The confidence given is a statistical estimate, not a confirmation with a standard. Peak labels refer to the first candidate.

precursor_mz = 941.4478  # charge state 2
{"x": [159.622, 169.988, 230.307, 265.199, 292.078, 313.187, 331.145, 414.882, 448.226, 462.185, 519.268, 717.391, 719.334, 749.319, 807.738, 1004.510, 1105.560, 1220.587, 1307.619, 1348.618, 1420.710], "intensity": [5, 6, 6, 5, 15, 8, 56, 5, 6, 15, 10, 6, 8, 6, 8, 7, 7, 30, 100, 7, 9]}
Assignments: {"448.23": "y3 +WSR", "519.27": "y4 +A", "719.33": "y6 +AE", "1004.51": "y9 +TAI", "1105.56": "y10 +T", "1220.59": "y11 +N[Deamidated]", "1307.62": "y12 +S", "1420.71": "y13 +L", "331.15": "b3 +AVC[Carbamidomethyl]", "462.19": "b4 +M", "292.08": "internal C[Carbamidomethyl]M"}
Matches:
1. AVC[Carbamidomethyl]MLSN[Deamidated]TTAIAEAWSR - 0.99
Mods: carbamidomethylation on C3 and deamidation on N7
Precursor mass error: +2.6 ppm
Explained intensity: 81%
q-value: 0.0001
Measured neutral mass: 1880.881 Da

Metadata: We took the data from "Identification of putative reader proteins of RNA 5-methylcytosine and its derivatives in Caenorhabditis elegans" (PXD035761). The sample is from Caenorhabditis elegans. Experimental condition: material: whole worm lysate, RNA bait pulldown; time: gravid adult; medium: NGM plates with E. coli HB101. Proteolysis: trypsin. What were the spectra measured on? Q Exactive. Fragment peaks have been charge-reduced to 1+ wherever their charge could be determined.